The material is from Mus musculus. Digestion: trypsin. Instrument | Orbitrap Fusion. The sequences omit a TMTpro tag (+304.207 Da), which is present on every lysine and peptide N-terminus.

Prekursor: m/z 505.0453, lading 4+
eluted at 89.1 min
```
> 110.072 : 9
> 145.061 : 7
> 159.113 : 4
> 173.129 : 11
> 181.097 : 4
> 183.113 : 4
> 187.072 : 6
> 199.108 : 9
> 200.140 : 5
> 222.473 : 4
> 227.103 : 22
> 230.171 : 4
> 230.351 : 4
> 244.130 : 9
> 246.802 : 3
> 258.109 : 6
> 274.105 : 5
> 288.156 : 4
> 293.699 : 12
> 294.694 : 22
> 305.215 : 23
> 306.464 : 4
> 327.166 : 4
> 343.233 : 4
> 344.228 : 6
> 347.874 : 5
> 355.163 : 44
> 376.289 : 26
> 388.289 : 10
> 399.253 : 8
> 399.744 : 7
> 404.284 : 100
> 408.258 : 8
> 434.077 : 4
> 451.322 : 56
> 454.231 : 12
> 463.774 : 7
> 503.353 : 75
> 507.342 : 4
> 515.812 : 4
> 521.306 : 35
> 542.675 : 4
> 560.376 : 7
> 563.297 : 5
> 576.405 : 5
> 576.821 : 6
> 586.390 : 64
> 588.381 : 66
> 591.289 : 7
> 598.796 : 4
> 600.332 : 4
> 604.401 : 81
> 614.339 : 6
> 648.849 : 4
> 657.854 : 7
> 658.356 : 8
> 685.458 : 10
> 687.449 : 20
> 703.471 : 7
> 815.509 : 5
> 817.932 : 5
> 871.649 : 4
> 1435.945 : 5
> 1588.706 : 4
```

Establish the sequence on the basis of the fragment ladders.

The precursor at m/z 505.0453 with charge 4+ has a neutral mass of 2016.152 Da.

In the y series, reading runs from the C-terminus and begins at water plus a proton (19.018):
y1 451.322: +432.304 = K(+304.21)
y2 588.381: +137.059 = H
y3 687.449: +99.068 = V
y4 815.509: +128.060 = Q
Step from the final y ion to the whole peptide (MH+): 1201.65 = a stretch of undetermined residues

b series, N-terminal residue first, counted from a proton (1.007):
b1 404.284: +403.277 = V with the terminal +304.21
b2 503.353: +99.069 = V
b3 604.401: +101.048 = T
b4 703.471: +99.070 = V

b 703.471 plus y 815.509 differs from the neutral mass plus two protons by 499.19 = a stretch of undetermined residues

From these steps alone: VVTV{499.19}QVHK.

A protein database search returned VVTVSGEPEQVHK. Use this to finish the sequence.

499.19 = SGEPE (calculated 499.191)
Peptide mass: 2016.150 Da (calculated).

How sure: 0.99
Peaks accounted for: y1 (451.322); y2 (588.381); y2++ (294.694); y3 (687.449); y3++ (344.228); y4 (815.509); y4++ (408.258); y6++ (521.306); y6+++ (347.874); y8++ (614.339); y9++ (657.854); b1 (404.284); b2 (503.353); b3 (604.401); b4 (703.471); y4-NH3++ (399.744); y5-H2O++ (463.774); y7-H2O++ (576.821); y9-H2O++ (648.849); b3-H2O (586.390); b4-H2O (685.458); a1 (376.289); a3 (576.405); int. SG (145.061); int. GE (187.072); int. EP-CO (199.108); int. EP (227.103); int. VSG (244.130); int. EQ (258.109); int. SGE (274.105); int. TVS (288.156); int. PEQ (355.163); int. PEQV (454.231); int. PEQVH (591.289); immonium H (110.072); cleaved tag (305.215); y9++ isotope (658.356)